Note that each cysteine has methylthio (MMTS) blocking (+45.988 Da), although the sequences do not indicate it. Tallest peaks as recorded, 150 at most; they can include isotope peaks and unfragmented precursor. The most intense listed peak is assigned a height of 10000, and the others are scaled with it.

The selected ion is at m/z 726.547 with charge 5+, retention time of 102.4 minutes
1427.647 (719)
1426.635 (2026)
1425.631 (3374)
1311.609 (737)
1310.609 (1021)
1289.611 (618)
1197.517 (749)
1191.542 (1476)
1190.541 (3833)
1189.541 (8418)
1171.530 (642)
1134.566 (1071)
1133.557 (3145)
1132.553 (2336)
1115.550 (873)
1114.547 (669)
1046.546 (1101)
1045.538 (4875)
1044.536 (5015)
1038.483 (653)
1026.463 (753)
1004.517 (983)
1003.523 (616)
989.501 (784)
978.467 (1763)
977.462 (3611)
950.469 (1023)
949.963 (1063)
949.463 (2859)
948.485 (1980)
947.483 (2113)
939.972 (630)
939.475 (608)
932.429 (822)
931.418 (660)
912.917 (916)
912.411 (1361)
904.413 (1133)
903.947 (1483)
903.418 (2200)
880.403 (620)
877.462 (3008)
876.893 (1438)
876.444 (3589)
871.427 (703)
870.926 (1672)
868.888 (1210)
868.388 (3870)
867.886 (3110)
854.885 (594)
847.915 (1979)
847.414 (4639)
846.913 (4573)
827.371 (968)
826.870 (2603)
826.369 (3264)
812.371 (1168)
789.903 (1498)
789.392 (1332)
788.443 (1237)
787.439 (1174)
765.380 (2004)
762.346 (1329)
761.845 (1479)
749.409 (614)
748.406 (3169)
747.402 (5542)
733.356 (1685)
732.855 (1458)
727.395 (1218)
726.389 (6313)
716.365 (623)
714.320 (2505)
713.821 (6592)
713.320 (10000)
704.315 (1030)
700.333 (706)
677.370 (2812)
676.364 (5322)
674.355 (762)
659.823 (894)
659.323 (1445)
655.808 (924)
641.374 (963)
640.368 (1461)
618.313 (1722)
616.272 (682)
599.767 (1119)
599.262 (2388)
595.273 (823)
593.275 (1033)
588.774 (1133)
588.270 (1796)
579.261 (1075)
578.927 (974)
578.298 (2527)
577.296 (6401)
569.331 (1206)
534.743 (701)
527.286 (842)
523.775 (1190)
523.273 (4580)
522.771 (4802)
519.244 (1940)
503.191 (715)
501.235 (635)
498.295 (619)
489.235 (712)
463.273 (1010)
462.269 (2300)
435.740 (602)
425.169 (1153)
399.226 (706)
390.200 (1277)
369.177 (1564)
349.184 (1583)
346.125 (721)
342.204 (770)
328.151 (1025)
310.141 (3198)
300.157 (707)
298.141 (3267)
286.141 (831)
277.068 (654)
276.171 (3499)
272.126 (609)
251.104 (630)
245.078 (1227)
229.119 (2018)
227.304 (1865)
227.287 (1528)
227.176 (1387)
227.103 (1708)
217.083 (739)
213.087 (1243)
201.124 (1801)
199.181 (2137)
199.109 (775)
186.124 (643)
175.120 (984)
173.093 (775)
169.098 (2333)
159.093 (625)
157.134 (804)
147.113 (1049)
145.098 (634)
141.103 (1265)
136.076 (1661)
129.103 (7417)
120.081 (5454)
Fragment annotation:
147.113: y1
390.200: y3
519.244: y4
618.313: y5
765.380: y6
880.403: y7
977.462: y8
489.235: y8^2
1189.541: y10
595.273: y10^2
659.323: y11^2
732.855: y12^2
789.392: y13^2
846.913: y14^2
989.501: y17^2
251.104: b2
503.191: b4
616.272: b5
931.418: b8
534.743: b9^2
1197.517: b10
599.262: b10^2
1310.609: b11
655.808: b11^2
1425.631: b12
713.320: b12^2
761.845: b13^2
826.369: b14^2
876.893: b15^2
912.411: b16^2
1026.463: b18^2
129.103: y1-18
501.235: y4-18
1171.530: y10-18
704.315: b12-18^2
867.886: b15-18^2
903.418: a8
300.157: int. ALD
310.141: int. PDP
328.151: int. PET
342.204: int. LDI
425.169: int. PDPD
588.270: int. PDFVE
120.081: F immonium
136.076: Y immonium
599.767: b10^2 iso1
659.823: y11^2 iso1
713.821: b12^2 iso1
714.320: b12^2 iso2
733.356: y12^2 iso1
762.346: b13^2 iso1
826.870: b14^2 iso1
827.371: b14^2 iso2
847.414: y14^2 iso1
847.915: y14^2 iso2
868.388: b15-18^2 iso1
868.888: b15-18^2 iso2
912.917: b16^2 iso1
978.467: y8 iso1
1190.541: y10 iso1
1191.542: y10 iso2
1311.609: b11 iso1
1426.635: b12 iso1
1427.647: b12 iso2
Leading candidate: YSHDLSLDHEIDPETALDIFKPDPDFVENEK 0.99
Modifications: none
Elemental formula: C162H238N38O57
Calculated monoisotopic mass: 3627.6893 Da
Share of listed intensity explained: 47%
Cleavages seen: 24 of 30
Neutral mass: 3627.699 Da
Order taken from the database: Y1-S2, H3-D4, S6-D8, P22-D23, N29-E30

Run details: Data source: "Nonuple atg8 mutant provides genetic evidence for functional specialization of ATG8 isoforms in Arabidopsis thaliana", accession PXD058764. The sample was taken from Arabidopsis thaliana. Recorded for this sample: strain: Col-0; material: seedlings, 7-day-old; extract: streptavidin pull-down of biotinylated proteins, on-bead trypsin digest. Enzyme: trypsin. For these measurements the instrument was Orbitrap Exploris 480 and fragmentation was done by HCD.